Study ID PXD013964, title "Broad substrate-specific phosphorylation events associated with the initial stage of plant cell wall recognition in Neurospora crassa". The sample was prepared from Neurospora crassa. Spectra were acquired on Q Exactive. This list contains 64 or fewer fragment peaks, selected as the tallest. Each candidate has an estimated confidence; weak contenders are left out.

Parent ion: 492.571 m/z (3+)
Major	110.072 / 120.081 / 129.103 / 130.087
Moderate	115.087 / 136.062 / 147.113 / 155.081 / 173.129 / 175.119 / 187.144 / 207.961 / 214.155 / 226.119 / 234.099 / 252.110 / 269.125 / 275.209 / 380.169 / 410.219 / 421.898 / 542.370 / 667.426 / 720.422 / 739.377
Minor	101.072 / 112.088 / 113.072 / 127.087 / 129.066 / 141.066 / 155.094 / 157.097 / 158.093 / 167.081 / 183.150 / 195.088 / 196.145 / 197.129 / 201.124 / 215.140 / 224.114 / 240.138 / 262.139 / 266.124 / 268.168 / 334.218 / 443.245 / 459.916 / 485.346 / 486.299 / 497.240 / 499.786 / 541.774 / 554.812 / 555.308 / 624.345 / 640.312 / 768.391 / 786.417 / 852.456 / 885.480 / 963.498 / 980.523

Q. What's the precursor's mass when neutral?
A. 1474.691 Da, calculated as (m/z − 1.00728) × 3.

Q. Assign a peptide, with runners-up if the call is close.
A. GGHQIVGRES(ph)LDK
Estimated confidence: 99%

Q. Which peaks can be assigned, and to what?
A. imm(H) at 110.072, y1-H2O at 129.103, y1-NH3 at 130.087, y1 at 147.113, b3 at 252.110, b3-H2O at 234.099, b4 at 380.169, y2 at 262.139, a3 at 224.114, imm(Q) at 101.072, y7-H3PO4 at 786.417, y8-H3PO4 at 885.480, y8-H3PO4 2+ at 443.245, imm(R-NH3) at 112.088, p-H3PO4 3+ at 459.916, y9-H3PO4 2+ at 499.786

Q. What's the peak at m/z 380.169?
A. m/z 380.169 is b4: the first 4 residues (GGHQ), charge 1+.

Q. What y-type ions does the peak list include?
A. y1 and y2.

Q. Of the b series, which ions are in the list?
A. b3 and b4.